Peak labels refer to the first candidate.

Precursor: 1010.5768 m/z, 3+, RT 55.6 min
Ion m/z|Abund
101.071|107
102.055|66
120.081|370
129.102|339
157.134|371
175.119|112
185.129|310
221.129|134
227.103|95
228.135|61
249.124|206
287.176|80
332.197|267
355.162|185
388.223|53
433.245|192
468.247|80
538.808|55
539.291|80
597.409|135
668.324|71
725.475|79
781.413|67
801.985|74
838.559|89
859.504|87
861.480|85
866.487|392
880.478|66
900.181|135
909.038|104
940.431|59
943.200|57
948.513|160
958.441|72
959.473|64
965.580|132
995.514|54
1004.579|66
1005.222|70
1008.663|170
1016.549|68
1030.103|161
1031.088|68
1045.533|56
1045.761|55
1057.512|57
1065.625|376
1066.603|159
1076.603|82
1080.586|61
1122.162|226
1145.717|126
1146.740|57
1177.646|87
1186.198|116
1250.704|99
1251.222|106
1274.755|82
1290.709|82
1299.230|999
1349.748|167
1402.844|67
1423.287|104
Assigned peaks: y1 = 175.119; y5 = 597.409; y6 = 725.475; y7 = 838.559; y9 = 1008.663; y10 = 1145.717; y11 = 1274.755; y12 = 1402.844; y14++ = 801.985; y15++ = 859.504; y16++ = 909.038; y17++ = 965.580; y18++ = 1030.103; y19++ = 1065.625; y20++ = 1122.162; y21++ = 1186.198; y22++ = 1250.704; y23++ = 1299.230; y24++ = 1349.748; y24+++ = 900.181; y25++ = 1423.287; b2 = 185.129; b3 = 332.197; b4 = 433.245; y23-NH3++ = 1290.709; a2 = 157.134; precursor-H2O+++ = 1004.579; internal FT-CO = 221.129; internal PE = 227.103; internal FT = 249.124; internal PEQ = 355.162; internal PEQL = 468.247; internal PEQLAE = 668.324; immonium Q = 101.071; immonium E = 102.055; immonium F = 120.081
Best candidate: AIFTPEQLAELVDSIKEHGIIQPLIVR (very high)
Elemental formula: C139H229N35O40
Monoisotopic mass: 3028.6961 Da
Mass error: +4.1 ppm
Matched intensity: 70%
Backbone bonds with an ion: 20 of 26
Protein: ParB-like partition protein (Amuc_0133, B2ULT3)
Organism: Akkermansia muciniphila
Order not shown by the fragments: A1-I2, S14-I15, G19-I20, P23-V26

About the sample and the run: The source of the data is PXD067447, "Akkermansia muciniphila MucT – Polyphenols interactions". organism=Akkermansia muciniphila ATCC BAA-835. The sample: strain: MucT (ATCC BAA-835); material: cells; medium: basal medium; treatment: vehicle control; time: 21 h. Proteins were proteolysed with trypsin. Fragmentation by HCD; spectra measured on Orbitrap Exploris 480.